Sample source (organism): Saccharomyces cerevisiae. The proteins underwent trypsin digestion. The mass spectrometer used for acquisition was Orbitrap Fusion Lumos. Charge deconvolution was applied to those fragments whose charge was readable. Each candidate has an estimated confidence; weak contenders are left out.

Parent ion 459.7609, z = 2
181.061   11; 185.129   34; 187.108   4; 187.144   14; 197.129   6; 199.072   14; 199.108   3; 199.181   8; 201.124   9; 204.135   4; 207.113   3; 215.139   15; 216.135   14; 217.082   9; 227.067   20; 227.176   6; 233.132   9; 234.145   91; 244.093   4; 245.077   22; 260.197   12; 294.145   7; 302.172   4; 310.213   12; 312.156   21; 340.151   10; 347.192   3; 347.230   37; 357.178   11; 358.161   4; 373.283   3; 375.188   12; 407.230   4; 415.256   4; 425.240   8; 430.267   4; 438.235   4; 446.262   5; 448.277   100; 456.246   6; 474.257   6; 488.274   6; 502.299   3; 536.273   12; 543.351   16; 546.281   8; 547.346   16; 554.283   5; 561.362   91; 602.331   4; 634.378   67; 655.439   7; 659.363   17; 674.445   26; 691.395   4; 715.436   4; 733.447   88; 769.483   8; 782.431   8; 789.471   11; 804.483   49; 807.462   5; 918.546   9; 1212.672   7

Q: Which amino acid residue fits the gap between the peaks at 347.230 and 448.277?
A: Here the gap is 101.047, a match for threonine (T) with its residue mass of 101.048.

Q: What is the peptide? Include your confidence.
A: EDILTISK
Conf.: 99%

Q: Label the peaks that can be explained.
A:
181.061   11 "n/a"; 185.129   34 "n/a"; 187.108   4 "n/a"; 187.144   14 "int. LT-CO"; 197.129   6 "int. LT-H2O"; 199.072   14 "n/a"; 199.108   3 "n/a"; 199.181   8 "int. IL-CO"; 201.124   9 "int. IS"; 204.135   4 "n/a"; 207.113   3 "n/a"; 215.139   15 "int. LT"; 216.135   14 "y2-H2O"; 217.082   9 "a2"; 227.067   20 "b2-H2O"; 227.176   6 "int. IL"; 233.132   9 "n/a"; 234.145   91 "y2"; 244.093   4 "n/a"; 245.077   22 "b2"; 260.197   12 "n/a"; 294.145   7 "n/a"; 302.172   4 "int. TIS"; 310.213   12 "n/a"; 312.156   21 "n/a"; 340.151   10 "b3-H2O"; 347.192   3 "n/a"; 347.230   37 "y3"; 357.178   11 "n/a"; 358.161   4 "b3"; 373.283   3 "n/a"; 375.188   12 "n/a"; 407.230   4 "n/a"; 415.256   4 "int. LTIS"; 425.240   8 "n/a"; 430.267   4 "y4-H2O"; 438.235   4 "n/a"; 446.262   5 "n/a"; 448.277   100 "y4"; 456.246   6 "n/a"; 474.257   6 "n/a"; 488.274   6 "n/a"; 502.299   3 "n/a"; 536.273   12 "n/a"; 543.351   16 "y5-H2O"; 546.281   8 "n/a"; 547.346   16 "n/a"; 554.283   5 "b5-H2O"; 561.362   91 "y5"; 602.331   4 "n/a"; 634.378   67 "n/a"; 655.439   7 "n/a"; 659.363   17 "n/a"; 674.445   26 "y6"; 691.395   4 "n/a"; 715.436   4 "n/a"; 733.447   88 "n/a"; 769.483   8 "n/a"; 782.431   8 "n/a"; 789.471   11 "y7"; 804.483   49 "n/a"; 807.462   5 "n/a"; 918.546   9 "n/a"; 1212.672   7 "n/a"

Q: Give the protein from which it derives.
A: Dynein light chain 1, cytoplasmic (DYN2, Q02647), residues 22 to 29.

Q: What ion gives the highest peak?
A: m/z 448.277 = y4; the last 4 residues (TISK), charge 1+.